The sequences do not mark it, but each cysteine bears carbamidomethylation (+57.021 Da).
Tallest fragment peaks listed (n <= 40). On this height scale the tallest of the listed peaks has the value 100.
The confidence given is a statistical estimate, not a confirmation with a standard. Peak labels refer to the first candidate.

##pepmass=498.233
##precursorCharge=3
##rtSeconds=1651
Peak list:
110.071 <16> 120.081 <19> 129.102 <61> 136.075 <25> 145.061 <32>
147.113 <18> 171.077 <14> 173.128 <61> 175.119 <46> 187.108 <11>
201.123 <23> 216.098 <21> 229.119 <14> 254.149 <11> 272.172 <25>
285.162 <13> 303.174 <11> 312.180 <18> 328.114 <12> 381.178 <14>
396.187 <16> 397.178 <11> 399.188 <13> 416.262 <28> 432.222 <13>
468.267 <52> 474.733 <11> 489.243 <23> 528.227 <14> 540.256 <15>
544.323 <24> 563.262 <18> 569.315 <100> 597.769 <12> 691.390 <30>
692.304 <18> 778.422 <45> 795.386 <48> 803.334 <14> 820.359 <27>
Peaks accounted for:
y1 175.12
y2 303.17
y3 432.22
y4 563.26
y5 692.30
y6 820.36
y7(2+) 474.73
y8(2+) 540.26
y9(2+) 597.77
y6-17 803.33
b4-18 396.19
b4-17 397.18
Candidate sequences:
1. QGIDMKQEMEQR (0.99)
Bond coverage: 9 of 11
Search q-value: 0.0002
Observed mass: 1491.677 Da
Looks chimeric with: SGASFQGALR (2+), giving b2 145.06, b3 216.10, y4 416.26, y5 544.32, y6 691.39, y7 778.42

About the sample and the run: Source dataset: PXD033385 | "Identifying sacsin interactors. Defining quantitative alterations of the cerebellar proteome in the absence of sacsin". The study covers Homo sapiens and Mus musculus. The sample: strain: C57BL/6; material: cerebellum; genotype: wild type; extract: whole tissue lysate (8 M urea); method: Orbitrap Exploris 480. Digestion was done with trypsin. Dissociation method: HCD.